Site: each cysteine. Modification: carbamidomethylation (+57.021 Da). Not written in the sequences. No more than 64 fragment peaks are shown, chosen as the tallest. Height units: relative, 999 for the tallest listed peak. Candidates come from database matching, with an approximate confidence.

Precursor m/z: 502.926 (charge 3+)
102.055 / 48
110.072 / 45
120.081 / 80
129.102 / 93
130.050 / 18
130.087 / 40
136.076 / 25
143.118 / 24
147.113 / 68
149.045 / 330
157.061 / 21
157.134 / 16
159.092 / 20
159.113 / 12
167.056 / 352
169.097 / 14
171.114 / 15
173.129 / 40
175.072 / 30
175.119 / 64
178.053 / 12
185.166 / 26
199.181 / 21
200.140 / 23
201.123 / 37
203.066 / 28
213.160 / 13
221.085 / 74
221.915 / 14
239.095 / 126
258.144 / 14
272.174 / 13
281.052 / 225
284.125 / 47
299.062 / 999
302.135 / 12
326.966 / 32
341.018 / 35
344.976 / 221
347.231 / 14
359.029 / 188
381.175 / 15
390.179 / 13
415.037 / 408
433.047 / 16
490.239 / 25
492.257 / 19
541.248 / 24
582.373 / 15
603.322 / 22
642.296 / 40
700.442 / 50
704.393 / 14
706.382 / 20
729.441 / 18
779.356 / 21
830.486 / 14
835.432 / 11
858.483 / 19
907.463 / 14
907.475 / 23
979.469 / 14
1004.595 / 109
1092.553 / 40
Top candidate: DSVIISLHTHNDR
Match probability: 90%
Also possible: none
Chemical formula: C63H103N21O22
Calculated monoisotopic mass: 1505.7587 Da
Bonds covered: 8 of 12
Residues whose order the peaks leave open: D1-S2, S6-L7, H10-D12
Ion assignments:
175.119  y1
541.248  y4
642.296  y5
779.356  y6
390.179  y6++
979.469  y8
490.239  y8++
1092.553  y9
603.322  y10++
203.066  b2
302.135  b3
381.175  y6-H2O++
284.125  b3-H2O
175.072  a2
110.072  H immonium

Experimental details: The proteins were cleaved with trypsin. The mass spectrometer was Orbitrap Fusion. Fragment peaks have been charge-reduced to 1+ wherever their charge could be determined.